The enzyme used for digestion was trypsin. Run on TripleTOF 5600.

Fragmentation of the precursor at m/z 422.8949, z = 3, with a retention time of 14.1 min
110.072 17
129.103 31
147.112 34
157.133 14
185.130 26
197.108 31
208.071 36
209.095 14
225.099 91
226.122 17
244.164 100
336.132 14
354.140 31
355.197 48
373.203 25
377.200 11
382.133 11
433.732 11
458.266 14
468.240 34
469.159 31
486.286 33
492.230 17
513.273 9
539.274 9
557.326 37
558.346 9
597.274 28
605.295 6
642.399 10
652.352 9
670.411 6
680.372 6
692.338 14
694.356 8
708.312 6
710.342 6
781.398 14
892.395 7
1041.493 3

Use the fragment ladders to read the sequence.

The precursor at m/z 422.8949, charge 3+, has a neutral mass of 1265.663 Da.

y ions read from the C-terminal end; the starting point is water plus a proton (19.018):
y1 147.112: +128.094 = K
y2 244.164: +97.052 = P
y3 373.203: +129.039 = E
y4 486.286: +113.083 = L/I
y5 557.326: +71.040 = A
y6 670.411: +113.085 = L/I
Spacing between the final y ion and MH+: 596.26 = an unresolved gap

Stepping through the b ions from the N-terminus, beginning from a proton (1.007):
b2 225.099: +224.092 = tentatively H + S, order unknown
b3 354.140: +129.041 = E
b4 469.159: +115.019 = D
b6 710.342: +241.183 = tentatively K + L/I, order unknown
b7 781.398: +71.056 = A

The complement of y 670.411 lies 128.11 from b 469.159: K

Putting the steps together: {224.092}EDKLALEPK. This is not a full sequence. L = Leu or Ile.

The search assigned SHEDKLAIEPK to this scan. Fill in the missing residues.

- SH: calculated 224.091, observed 224.092
The whole peptide comes to 1265.662 Da, against 1265.663 measured.

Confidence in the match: very high, 99%
Peak assignments: 110.072 -> imm(H), 147.112 -> y1, 225.099 -> b2, 244.164 -> y2, 336.132 -> b3-H2O, 354.140 -> b3, 355.197 -> y3-H2O, 373.203 -> y3, 382.133 -> int HED, 469.159 -> b4, 486.286 -> y4, 513.273 -> y9-NH3^2, 557.326 -> y5, 597.274 -> b5, 670.411 -> y6, 692.338 -> b6-H2O, 710.342 -> b6, 781.398 -> b7